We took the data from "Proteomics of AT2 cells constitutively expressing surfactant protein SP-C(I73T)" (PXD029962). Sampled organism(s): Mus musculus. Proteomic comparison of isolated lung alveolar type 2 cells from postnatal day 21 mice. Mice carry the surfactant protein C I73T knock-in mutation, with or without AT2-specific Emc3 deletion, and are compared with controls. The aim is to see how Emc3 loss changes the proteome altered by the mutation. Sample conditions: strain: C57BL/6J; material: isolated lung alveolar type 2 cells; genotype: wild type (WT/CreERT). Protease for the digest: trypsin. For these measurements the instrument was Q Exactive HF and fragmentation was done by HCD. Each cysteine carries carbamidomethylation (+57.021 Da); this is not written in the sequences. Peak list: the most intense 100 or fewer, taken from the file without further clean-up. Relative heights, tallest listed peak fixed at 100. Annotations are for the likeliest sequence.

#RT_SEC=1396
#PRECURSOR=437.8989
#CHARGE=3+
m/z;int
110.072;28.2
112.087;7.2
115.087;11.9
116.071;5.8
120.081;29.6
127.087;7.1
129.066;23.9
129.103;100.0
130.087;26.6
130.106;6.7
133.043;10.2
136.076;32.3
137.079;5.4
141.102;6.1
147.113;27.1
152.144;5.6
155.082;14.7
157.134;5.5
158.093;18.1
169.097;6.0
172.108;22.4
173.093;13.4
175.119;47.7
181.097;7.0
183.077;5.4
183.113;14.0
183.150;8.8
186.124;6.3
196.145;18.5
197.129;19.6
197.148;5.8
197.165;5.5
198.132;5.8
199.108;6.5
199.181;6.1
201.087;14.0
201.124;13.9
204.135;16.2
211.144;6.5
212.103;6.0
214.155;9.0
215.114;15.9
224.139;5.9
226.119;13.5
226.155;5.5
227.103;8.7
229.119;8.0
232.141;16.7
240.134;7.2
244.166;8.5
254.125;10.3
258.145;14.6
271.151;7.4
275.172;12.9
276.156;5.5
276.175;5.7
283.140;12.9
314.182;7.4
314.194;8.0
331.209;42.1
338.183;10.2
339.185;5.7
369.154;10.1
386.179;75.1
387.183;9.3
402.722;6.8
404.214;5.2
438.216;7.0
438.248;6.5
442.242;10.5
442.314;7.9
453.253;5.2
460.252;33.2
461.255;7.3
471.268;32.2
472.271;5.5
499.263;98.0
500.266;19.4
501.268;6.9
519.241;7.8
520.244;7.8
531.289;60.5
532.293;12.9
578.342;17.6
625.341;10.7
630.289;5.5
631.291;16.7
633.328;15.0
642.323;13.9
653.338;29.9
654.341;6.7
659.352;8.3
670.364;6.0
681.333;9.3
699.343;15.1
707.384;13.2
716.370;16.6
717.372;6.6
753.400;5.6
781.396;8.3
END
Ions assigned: y1 +R at 175.119, y2 +G at 232.141, y3 +V at 331.209, y4 +E at 460.252, y5 +A at 531.289, y6 +Q at 659.352, y7 +G at 716.370, b2 +NR at 271.151, b3 +D at 386.179, b4 +L at 499.263, b6 +PG at 653.338, b7 +Q at 781.396, y1-NH3 at 158.093, y2-NH3 at 215.114, y3-NH3 at 314.182, y4-H2O at 442.242, y6-NH3 at 642.323, y7-NH3 at 699.343, b2-NH3 at 254.125, b3-NH3 at 369.154, a4 at 471.268, a6 at 625.341, a7 at 753.400, internal-PGQ at 283.140, imm(R-NH3) at 112.087, b3 13C at 387.183, y4 13C at 461.255, a4 13C at 472.271, b4 13C at 500.266, b4 13C2 at 501.268, y5 13C at 532.293, b6 13C at 654.341, y7 13C at 717.372
Candidate: NRDLPGQAEVGR
P(correct): 0.99
Close rivals: n/a
PTMs: none; Calculated mass: 1310.6691 Da; Matched intensity: 46%; Backbone bonds with an ion: 10 of 11; Protein match: 182 kDa tankyrase-1-binding protein (Tnks1bp1, P58871); Organism: Mus musculus; Observed mass: 1310.675 Da; Residues whose order the peaks leave open: N1-R2